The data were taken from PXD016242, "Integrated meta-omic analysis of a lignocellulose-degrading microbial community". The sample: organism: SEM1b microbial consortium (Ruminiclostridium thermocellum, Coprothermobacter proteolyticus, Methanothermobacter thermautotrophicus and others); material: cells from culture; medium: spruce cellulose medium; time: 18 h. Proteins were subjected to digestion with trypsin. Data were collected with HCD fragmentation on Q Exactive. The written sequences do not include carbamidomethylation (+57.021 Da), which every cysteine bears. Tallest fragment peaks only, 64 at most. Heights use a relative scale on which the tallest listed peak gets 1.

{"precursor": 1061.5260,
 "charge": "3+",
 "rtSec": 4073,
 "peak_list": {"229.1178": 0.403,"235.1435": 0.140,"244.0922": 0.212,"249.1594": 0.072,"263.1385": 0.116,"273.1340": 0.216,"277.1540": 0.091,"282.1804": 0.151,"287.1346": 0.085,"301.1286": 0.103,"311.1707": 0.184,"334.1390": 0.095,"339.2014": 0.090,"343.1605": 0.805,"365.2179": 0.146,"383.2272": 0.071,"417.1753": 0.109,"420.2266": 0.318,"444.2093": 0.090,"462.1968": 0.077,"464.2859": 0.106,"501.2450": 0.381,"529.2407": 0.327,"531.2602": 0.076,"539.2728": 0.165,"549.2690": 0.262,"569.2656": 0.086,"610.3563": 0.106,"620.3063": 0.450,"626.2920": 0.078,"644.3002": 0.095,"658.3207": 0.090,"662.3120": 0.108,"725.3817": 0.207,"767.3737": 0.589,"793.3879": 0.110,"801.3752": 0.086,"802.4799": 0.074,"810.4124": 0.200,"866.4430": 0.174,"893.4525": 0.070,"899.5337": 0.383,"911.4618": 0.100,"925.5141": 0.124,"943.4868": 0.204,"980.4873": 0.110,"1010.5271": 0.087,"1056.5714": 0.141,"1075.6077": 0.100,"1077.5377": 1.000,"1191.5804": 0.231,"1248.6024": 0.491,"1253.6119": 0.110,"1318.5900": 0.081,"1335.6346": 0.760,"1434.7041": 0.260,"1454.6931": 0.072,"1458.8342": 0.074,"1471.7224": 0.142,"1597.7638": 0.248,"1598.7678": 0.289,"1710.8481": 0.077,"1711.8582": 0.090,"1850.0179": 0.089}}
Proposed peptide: no peptide assigned
Precursor neutral mass: 3181.556 Da